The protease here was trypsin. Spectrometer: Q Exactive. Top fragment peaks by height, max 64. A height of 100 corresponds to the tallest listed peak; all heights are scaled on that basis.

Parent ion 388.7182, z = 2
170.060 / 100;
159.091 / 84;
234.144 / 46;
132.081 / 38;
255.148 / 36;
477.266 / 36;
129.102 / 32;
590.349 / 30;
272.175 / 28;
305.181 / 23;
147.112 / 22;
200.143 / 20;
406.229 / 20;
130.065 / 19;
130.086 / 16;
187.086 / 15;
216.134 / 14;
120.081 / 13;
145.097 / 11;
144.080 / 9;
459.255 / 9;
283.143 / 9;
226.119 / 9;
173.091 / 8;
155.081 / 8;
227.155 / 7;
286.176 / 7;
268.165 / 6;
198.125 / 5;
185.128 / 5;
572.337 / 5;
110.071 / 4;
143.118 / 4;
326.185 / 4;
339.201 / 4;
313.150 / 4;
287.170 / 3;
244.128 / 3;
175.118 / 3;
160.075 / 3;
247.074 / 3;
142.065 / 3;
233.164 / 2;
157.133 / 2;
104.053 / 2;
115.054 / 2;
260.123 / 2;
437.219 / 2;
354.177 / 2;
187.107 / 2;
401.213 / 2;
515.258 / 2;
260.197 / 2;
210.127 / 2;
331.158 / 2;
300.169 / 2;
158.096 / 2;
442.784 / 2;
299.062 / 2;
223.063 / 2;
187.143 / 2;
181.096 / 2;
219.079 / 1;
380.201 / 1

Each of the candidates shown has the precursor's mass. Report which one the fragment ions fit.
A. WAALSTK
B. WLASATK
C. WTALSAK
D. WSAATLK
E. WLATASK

Chosen: E (WLATASK). Tally of matched b and y ions: 2 for A, 5 for B, 3 for C, 3 for D and 7 for E.

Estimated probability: 0.99
Marked peaks:
129.102  y1-H2O
130.086  y1-NH3
145.097  internal AT-CO
147.112  y1
155.081  internal AT-H2O
157.133  internal LA-CO
159.091  imm(W)
173.091  internal AT
185.128  internal LA
216.134  y2-H2O
226.119  internal ATA-H2O
234.144  y2
244.128  internal ATA
260.123  internal TAS
268.165  internal LAT-H2O
272.175  a2
286.176  internal LAT
287.170  y3-H2O
300.169  b2
305.181  y3
331.158  internal ATAS
380.201  parent-NH3++
406.229  y4
459.255  y5-H2O
477.266  y5
572.337  y6-H2O
590.349  y6